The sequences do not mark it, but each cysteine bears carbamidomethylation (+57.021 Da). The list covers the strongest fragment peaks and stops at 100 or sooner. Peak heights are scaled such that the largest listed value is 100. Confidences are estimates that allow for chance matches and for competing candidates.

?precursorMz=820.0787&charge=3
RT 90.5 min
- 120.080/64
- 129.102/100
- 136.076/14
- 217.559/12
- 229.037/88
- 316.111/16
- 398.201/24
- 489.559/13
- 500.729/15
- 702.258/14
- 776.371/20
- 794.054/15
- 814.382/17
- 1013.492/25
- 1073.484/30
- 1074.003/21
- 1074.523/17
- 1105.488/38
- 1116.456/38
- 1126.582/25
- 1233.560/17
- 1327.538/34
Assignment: KLAPEVMEDLVKSTEFNEHEL
Chance of being right: 0.90
Monoisotopic mass: 2457.2097 Da
Precursor error: +1.8 ppm
Intensity explained: 39%
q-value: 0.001
Source protein: Visinin-like protein 1 (VSNL1, P62760)
Residues: 7-27
Stretches of unproven order: K1-A3, P4-D9, S13-E18, H19-L21
Ion assignments:
  398.201 y_3 +HEL
  1105.488 y_9
  1233.560 y_10 +K
  1073.484 y_18^2
  1013.492 b_9
  1126.582 b_10 +L
  500.729 y_8-H2O^2
  814.382 precursor-NH3^3
  120.080 immonium F

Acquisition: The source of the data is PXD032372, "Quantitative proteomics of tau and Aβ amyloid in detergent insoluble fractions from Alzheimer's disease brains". Material from Homo sapiens was analysed. Conditions of this sample: material: frontal cortex; clinical group: Alzheimer's disease. Digest: Lys-N. MS/MS on Orbitrap Eclipse, fragmentation by HCD.